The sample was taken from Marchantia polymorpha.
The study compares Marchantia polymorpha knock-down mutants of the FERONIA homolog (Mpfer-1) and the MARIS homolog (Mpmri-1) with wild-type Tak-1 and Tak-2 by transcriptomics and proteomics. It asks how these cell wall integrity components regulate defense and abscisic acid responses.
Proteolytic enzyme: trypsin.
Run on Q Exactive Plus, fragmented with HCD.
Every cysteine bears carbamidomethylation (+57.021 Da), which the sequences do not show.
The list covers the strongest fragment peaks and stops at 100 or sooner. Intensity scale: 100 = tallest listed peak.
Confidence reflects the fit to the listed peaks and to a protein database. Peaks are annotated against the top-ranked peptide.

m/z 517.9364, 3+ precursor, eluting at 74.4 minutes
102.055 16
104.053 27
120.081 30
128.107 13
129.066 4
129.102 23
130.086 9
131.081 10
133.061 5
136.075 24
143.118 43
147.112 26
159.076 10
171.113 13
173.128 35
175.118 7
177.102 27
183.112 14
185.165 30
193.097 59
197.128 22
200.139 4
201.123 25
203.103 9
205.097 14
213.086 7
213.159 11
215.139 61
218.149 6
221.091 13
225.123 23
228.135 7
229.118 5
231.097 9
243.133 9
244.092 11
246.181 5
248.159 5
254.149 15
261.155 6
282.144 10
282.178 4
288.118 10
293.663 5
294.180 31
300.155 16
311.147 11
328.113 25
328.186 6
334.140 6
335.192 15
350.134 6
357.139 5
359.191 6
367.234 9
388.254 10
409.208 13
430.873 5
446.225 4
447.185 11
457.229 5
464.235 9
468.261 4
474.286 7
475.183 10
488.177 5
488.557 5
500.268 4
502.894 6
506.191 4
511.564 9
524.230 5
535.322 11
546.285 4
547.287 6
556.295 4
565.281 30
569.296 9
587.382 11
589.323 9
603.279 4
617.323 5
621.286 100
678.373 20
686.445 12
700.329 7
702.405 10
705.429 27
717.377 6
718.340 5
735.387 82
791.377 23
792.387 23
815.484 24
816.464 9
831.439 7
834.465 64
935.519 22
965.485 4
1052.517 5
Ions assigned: immonium E = 102.055 | immonium M = 104.053 | y1-H2O = 129.102 | y1-NH3 = 130.086 | y1 = 147.112 | a2 = 185.165 | b2 = 213.159 | y2 = 248.159 | b3-H2O = 282.178 | SAE internal = 288.118 | y3 = 335.192 | y7-H2O++ = 359.191 | y4-H2O = 446.225 | y4 = 464.235 | b5 = 500.268 | y5 = 565.281 | b6-H2O = 569.296 | y6 = 678.373 | b7-H2O = 700.329 | y7-H2O = 717.377 | b7 = 718.340 | y7 = 735.387 | y8 = 834.465 | y9 = 965.485 | y10 = 1052.517
Call: IVSAESMVGLTESTK (confident)
PTMs: none | Calculated mass: 1550.7862 Da | Mass error: +0.8 ppm | Bond coverage: 11 of 14 | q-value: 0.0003
Probably co-isolated: VTEGLFGLAK [z=2] - b2 = 201.123 | y2 = 218.149 | y4 = 388.254 | y5 = 535.322 | y7 = 705.429 | y9 = 935.519